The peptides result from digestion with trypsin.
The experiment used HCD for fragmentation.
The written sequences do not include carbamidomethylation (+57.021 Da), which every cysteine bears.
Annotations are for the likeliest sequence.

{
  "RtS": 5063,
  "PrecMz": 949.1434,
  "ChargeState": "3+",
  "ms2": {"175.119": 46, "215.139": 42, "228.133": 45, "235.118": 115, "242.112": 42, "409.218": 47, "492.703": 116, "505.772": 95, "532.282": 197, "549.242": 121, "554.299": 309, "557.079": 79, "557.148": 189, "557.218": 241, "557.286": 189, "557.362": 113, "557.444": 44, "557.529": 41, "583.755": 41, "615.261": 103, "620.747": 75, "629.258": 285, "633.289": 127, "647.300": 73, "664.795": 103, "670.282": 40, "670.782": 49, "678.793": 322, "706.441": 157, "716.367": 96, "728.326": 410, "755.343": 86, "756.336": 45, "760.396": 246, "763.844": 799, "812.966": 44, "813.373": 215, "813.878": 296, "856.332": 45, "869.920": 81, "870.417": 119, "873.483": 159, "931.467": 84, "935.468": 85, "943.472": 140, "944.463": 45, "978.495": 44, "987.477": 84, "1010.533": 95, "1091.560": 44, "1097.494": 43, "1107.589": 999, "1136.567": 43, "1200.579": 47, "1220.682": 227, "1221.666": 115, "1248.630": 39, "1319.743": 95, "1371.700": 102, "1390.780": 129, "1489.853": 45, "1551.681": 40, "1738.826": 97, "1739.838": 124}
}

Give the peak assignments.
175.119 y1, 235.118 int. PH, 492.703 b7^2+, 505.772 y10^2+, 532.282 y6, 549.242 b8^2+, 554.299 y11^2+, 620.747 b9-NH3^2+, 629.258 b9^2+, 670.282 b10-NH3^2+, 670.782 b10-NH3^2+ isotope, 678.793 b10^2+, 728.326 b11^2+, 760.396 y8, 763.844 b12^2+, 813.373 b13^2+, 813.878 b13^2+ isotope, 856.332 b6, 869.920 b14^2+, 870.417 b14^2+ isotope, 873.483 y9, 943.472 p-NH3^3+, 1010.533 y10, 1091.560 b18-NH3^2+, 1107.589 y11, 1220.682 y12, 1319.743 y13, 1390.780 y14, 1489.853 y15, 1738.826 b14, 1739.838 b14 isotope

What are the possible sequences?
(carb)-RTCEEHQLCVVAVLPHILDTGAAGR [99%]

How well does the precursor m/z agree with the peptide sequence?
theoretical_mz=949.1447; error=-1.4 ppm.

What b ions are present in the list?
b6, b7, b8, b9, b10, b11, b12, b13 and b14.

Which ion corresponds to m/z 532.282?
m/z 532.282 represents y6, namely the last 6 residues (TGAAGR), charge 1+.